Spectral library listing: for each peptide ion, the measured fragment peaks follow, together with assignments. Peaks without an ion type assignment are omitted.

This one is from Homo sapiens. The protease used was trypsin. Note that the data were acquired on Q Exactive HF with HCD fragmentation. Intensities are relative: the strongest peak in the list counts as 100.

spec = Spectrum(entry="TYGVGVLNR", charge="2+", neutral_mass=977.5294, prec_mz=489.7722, mz_array=np.array([136.08, 158.09, 175.12, 237.12, 265.12, 272.14, 289.16, 322.14, 558.34, 714.43]), intensity_array=np.array([58.5, 17.5, 70.6, 100.0, 22.5, 9.7, 10.7, 16.2, 43.0, 81.4]), label=["Imm-Y", "y1-NH3+", "y1+", "a2+", "b2+", "y2-NH3+", "y2+", "b3+", "y5+", "y7+"])
Confidence: 99%

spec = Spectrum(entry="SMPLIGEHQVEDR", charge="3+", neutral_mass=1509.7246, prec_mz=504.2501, mz_array=np.array([110.07, 175.12, 183.15, 191.09, 211.14, 219.08, 266.13, 290.15, 392.19, 419.19, 485.22, 518.26, 533.25, 541.76, 598.31, 628.30, 629.29, 646.32, 646.83, 647.33, 783.38, 912.42, 969.44, 1082.53]), intensity_array=np.array([47.3, 55.7, 100.0, 71.4, 66.7, 12.5, 7.3, 27.2, 20.7, 15.5, 30.9, 30.7, 24.5, 45.3, 20.9, 7.1, 8.5, 31.6, 19.3, 22.1, 26.6, 7.9, 66.9, 31.1]), label=["Imm-H", "y1+", "internal-PL-CO", "a2+", "internal-PL", "b2+", "internal-HQ", "y2+", "y6++", "y3+", "y8++", "y4+", "y9-NH3++", "y9++", "y10++", "y5-H2O+", "y5-NH3+", "y5+", "y11++", "y11++ isotope", "y6+", "y7+", "y8+", "y9+"])
Confidence: 99%

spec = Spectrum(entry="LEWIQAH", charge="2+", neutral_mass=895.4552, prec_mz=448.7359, mz_array=np.array([110.07, 156.08, 159.09, 215.14, 227.11, 243.13, 337.16, 338.15, 355.17, 428.23, 468.26, 654.34]), intensity_array=np.array([59.6, 59.0, 58.1, 100.0, 34.4, 20.1, 19.9, 27.7, 21.0, 17.0, 26.3, 21.9]), label=["Imm-H", "y1+", "Imm-W", "a2+", "y2+", "b2+", "y3-H2O+", "y3-NH3+", "y3+", "internal-WIQ", "y4+", "y5+"])
Confidence: 99%